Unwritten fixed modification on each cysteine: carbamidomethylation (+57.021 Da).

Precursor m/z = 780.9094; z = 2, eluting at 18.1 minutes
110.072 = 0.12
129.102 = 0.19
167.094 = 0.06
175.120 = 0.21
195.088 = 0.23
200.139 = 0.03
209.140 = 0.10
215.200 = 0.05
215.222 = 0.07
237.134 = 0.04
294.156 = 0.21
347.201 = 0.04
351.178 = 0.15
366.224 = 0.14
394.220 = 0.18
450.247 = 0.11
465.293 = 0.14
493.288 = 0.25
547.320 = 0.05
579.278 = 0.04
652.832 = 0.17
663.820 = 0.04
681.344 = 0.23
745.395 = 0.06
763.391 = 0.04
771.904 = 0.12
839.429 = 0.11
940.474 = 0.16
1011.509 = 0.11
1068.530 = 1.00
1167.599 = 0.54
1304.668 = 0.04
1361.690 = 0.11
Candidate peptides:
  AKGHVGATYESIATR, probability 99%
Mods: none
Calculated monoisotopic mass: 1559.8056 Da
Explained intensity: 90%
Bond coverage: 11 of 14
Protein match: Carnitine O-acetyltransferase (FRAAL1805, Q0RPS4)
Protein positions: 431-445
Species: Frankia alni
Precursor neutral mass: 1559.804 Da
Peaks accounted for:
110.072 → imm H
167.094 → internal GH-CO
175.120 → y1+
195.088 → internal GH
200.139 → b2+
209.140 → internal HV-CO
237.134 → internal HV
294.156 → internal GHV
347.201 → y3+
351.178 → internal GHVG
366.224 → a4+
394.220 → b4+
465.293 → a5+
493.288 → b5+
547.320 → y5+
652.832 → y12++
681.344 → y13++
745.395 → y14++
771.904 → p-H2O++
839.429 → y7+
940.474 → y8+
1011.509 → y9+
1068.530 → y10+
1167.599 → y11+
1304.668 → y12+
1361.690 → y13+

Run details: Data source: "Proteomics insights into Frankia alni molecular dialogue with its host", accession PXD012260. The analysed material came from Frankia alni ACN14a. Experimental condition: strain: ACN14a. Digestion protease: trypsin. The instrument in this experiment was Q Exactive.